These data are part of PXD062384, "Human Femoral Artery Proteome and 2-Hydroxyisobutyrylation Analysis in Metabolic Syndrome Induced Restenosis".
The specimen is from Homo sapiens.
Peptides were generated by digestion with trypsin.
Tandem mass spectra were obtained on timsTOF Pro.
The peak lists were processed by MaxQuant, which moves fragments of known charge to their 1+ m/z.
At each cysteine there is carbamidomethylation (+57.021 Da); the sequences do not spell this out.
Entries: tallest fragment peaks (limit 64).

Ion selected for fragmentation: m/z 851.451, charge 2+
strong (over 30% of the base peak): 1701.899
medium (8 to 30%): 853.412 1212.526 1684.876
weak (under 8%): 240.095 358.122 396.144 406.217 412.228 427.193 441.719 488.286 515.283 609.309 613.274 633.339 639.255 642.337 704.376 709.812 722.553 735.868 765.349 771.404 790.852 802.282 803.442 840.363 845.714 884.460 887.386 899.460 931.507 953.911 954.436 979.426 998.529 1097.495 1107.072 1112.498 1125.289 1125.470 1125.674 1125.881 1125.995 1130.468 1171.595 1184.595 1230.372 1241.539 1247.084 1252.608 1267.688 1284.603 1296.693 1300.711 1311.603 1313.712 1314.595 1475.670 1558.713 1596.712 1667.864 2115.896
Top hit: KDSAIQQQVANLQMK
Confidence: very likely
Next best: none close
Modifications: none | Calculated mass: 1700.8880 Da | Explained intensity: 50% | Bond coverage: 7 of 14
Fragment assignments: 406.217 y3, 441.719 b8-NH3++, 515.283 b5, 633.339 y5, 642.337 y11-NH3++, 704.376 y6, 771.404 b7, 803.442 y7, 899.460 b8, 931.507 y8, 998.529 b9, 1296.693 b12, 1300.711 y11, 1701.899 parent